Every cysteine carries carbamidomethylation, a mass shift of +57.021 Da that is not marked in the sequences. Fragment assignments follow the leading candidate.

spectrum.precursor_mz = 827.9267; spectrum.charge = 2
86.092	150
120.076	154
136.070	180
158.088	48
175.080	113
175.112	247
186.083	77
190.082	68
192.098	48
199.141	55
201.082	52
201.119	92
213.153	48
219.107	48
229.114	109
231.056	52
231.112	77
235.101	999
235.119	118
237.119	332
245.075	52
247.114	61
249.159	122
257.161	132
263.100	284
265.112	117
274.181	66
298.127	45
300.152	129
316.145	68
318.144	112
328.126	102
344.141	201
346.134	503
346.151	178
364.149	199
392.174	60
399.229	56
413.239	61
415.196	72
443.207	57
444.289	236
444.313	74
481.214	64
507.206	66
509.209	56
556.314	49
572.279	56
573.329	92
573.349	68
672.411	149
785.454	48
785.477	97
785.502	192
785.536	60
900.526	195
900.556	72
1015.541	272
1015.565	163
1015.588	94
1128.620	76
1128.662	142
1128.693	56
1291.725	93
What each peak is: y2-NH3 257.161; b2 263.100; internal-VEA 300.152; internal-IDD 344.141; b3-H2O 346.134; b3 364.149; internal-IVEA 413.239; y4 444.289; internal-YIDD 507.206; b4-H2O 509.209; y5-NH3 556.314; y5 573.329; y6 672.411; y7 785.477; y8 900.526; y9 1015.541; y10 1128.620
Proposed sequence: DFTYIDDIVEAVVR (0.99)
Precursor error: +8.4 ppm | Precursor neutral mass: 1653.839 Da

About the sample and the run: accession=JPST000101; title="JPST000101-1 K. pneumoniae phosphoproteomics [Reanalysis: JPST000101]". The sample analysed here came from Klebsiella pneumoniae. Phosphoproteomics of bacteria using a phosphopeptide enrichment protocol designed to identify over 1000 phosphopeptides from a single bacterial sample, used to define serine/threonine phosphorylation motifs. Experimental condition: extract: phosphopeptide enrichment. enzyme=trypsin. Run on TripleTOF 5600.